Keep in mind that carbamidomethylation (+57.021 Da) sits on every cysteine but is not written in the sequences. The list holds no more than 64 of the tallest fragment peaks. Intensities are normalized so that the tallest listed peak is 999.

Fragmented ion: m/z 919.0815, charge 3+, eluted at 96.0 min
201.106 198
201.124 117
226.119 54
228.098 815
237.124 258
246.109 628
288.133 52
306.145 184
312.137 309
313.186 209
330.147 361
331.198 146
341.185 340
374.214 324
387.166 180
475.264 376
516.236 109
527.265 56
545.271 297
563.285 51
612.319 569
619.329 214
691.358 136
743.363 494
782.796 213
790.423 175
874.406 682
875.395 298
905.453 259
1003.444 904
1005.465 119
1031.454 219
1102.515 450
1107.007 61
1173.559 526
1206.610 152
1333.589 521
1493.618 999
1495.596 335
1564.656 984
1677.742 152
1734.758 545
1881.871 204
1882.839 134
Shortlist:
- TGSIWPMTFGLACCAVEMMHTGAAR 0.99
Modified residues: only the fixed ones
Theoretical neutral mass: 2754.2209 Da
Error: +0.7 ppm
Intensity explained: 74%
Bond coverage: 15 of 24
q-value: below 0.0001
Source protein: NADH dehydrogenase [ubiquinone] iron-sulfur protein 7, mitochondrial (At5g11770, Q42577)
Residues: 81-105
Taxon: Arabidopsis thaliana
What each peak is:
- int(SI), 201.124
- b3-18, 228.098
- b3, 246.109
- int(TFG-18), 288.133
- int(TFG), 306.145
- int(PMT-18), 312.137
- int(PMT), 330.147
- b4-18, 341.185
- y4, 374.214
- y5, 475.264
- b5-18, 527.265
- b5, 545.271
- y6, 612.319
- y7, 743.363
- b8, 874.406
- y9, 1003.444
- y10, 1102.515
- y11, 1173.559
- y12, 1333.589
- y13, 1493.618
- y14, 1564.656
- y15, 1677.742
- y16, 1734.758

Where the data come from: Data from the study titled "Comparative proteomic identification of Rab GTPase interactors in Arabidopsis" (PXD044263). This one is from Arabidopsis thaliana. Sample conditions: strain: Col-0; material: roots; treatment: naphthyl acetic acid; dose: 5 µM; time: 3 days after treatment (17 days growth); medium: 0.3x Murashige and Skoog, 1% sucrose, liquid; extract: anti-GFP co-immunoprecipitation of crosslinked microsomes. The proteins underwent trypsin digestion. The mass spectrometer was Q Exactive.